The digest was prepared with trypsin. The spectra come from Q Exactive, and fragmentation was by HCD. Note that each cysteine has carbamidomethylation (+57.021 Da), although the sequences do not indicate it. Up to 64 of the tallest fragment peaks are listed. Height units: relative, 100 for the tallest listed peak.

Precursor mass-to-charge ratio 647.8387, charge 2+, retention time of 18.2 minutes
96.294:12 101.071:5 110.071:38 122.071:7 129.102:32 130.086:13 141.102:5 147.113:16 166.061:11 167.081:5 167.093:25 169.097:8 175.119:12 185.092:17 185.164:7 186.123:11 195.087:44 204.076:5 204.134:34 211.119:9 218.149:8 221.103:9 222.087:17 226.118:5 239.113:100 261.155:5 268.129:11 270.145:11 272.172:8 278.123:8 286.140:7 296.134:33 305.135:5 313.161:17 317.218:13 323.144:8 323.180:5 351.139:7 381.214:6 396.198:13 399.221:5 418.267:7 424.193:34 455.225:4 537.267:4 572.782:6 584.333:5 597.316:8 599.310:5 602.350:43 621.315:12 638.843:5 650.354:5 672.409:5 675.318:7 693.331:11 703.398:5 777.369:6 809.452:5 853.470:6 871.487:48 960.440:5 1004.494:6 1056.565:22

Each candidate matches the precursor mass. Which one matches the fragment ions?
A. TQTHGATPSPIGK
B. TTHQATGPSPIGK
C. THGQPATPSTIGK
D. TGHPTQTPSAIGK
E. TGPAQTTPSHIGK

The answer is C, THGQPATPSTIGK.

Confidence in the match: firm, 99%
Annotation: 147.113 = y1; 204.134 = y2; 317.218 = y3; 418.267 = y4; 602.350 = y6; 703.398 = y7; 871.487 = y9; 1056.565 = y11; 597.316 = y12^2; 239.113 = b2; 296.134 = b3; 424.193 = b4; 693.331 = b7; 129.102 = y1-H2O; 130.086 = y1-NH3; 186.123 = y2-H2O; 853.470 = y9-H2O; 221.103 = b2-H2O; 278.123 = b3-H2O; 675.318 = b7-H2O; 537.267 = b11-H2O^2; 211.119 = a2; 396.198 = a4; 141.102 = internal PA-CO; 167.081 = internal PS-H2O; 167.093 = internal HG-CO; 169.097 = internal PA; 185.092 = internal PS; 195.087 = internal HG; 226.118 = internal QP; 268.129 = internal TPS-H2O; 270.145 = internal PAT; 286.140 = internal TPS; 323.144 = internal HGQ; 399.221 = internal PSTI; 101.071 = immonium Q; 110.071 = immonium H